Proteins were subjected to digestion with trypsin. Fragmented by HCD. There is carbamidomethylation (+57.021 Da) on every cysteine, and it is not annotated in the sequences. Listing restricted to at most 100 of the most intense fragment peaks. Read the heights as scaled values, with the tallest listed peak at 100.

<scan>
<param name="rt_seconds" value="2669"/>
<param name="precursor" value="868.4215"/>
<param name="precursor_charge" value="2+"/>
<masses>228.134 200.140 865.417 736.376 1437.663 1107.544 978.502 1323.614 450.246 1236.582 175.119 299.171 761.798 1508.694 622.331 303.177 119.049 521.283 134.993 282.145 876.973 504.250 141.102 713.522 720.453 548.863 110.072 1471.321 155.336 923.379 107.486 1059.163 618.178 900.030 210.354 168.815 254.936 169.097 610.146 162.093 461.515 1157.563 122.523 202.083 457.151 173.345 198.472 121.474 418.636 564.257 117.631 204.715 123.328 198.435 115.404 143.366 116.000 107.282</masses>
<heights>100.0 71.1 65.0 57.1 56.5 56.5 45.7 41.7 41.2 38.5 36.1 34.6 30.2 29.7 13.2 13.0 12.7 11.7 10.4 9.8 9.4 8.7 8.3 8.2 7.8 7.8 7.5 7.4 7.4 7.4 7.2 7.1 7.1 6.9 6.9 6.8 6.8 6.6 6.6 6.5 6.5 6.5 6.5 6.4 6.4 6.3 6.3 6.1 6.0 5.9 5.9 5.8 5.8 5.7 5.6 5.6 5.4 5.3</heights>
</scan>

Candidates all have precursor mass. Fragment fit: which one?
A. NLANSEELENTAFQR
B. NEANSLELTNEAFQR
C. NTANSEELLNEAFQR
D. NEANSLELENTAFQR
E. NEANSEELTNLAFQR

A (NLANSEELENTAFQR).

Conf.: confident
Assigned peaks:
- 175.12: y1
- 200.14: a2
- 202.08: internal NS
- 228.13: b2
- 282.15: b3-NH3
- 299.17: b3
- 303.18: y2
- 450.25: y3
- 521.28: y4
- 622.33: y5
- 736.38: y6
- 865.42: y7
- 978.50: y8
- 1107.54: y9
- 1236.58: y10
- 1323.61: y11
- 1437.66: y12
- 1508.69: y13